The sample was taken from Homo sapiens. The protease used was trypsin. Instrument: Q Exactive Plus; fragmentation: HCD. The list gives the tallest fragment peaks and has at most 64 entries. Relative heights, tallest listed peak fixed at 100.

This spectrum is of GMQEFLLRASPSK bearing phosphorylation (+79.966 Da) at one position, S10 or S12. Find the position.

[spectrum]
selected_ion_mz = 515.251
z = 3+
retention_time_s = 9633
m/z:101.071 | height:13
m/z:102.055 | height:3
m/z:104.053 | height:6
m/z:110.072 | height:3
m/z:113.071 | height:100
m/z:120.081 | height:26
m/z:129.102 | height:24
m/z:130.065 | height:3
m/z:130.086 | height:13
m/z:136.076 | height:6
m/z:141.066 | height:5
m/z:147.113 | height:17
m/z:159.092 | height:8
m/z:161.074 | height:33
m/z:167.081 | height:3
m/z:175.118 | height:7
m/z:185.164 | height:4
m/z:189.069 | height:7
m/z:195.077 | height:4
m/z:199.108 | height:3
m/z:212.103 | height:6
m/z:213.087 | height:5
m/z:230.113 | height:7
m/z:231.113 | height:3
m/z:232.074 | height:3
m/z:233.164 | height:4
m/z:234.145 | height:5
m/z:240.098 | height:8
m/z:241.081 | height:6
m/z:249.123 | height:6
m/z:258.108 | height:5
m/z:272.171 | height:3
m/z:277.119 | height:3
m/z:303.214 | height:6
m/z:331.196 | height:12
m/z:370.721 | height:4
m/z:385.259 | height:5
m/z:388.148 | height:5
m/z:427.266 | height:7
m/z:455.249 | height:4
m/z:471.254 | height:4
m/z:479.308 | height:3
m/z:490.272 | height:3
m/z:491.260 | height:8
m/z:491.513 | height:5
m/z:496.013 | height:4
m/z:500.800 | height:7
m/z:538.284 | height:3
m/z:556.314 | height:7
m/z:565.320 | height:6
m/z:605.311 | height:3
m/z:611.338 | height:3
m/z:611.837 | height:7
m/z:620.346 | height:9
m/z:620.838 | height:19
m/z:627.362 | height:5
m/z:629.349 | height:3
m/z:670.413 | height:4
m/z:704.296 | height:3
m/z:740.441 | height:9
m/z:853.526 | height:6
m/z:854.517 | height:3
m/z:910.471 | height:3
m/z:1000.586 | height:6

Modification at S10 explains y2 at 234.145 and y3 at 331.196; modification at S12 does not. The modification is located at S10, i.e. GMQEFLLRAS[Phospho]PSK.

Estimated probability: 0.99
Assigned peaks:
imm Q	101.071
imm E	102.055
imm M	104.053
imm F	120.081
y1-H2O	129.102
y1-NH3	130.086
y1	147.113
a2	161.074
b2	189.069
y2	234.145
y3	331.196
y7-H3PO4²⁺	370.721
y8-H3PO4²⁺	427.266
y5-H3PO4	471.254
y9-H3PO4²⁺	500.800
y10-H3PO4²⁺	565.320
y10-H2O²⁺	605.311
y6-H3PO4	627.362
y11-H3PO4²⁺	629.349
y7-H3PO4	740.441
y8-H3PO4	853.526
y9-H3PO4	1000.586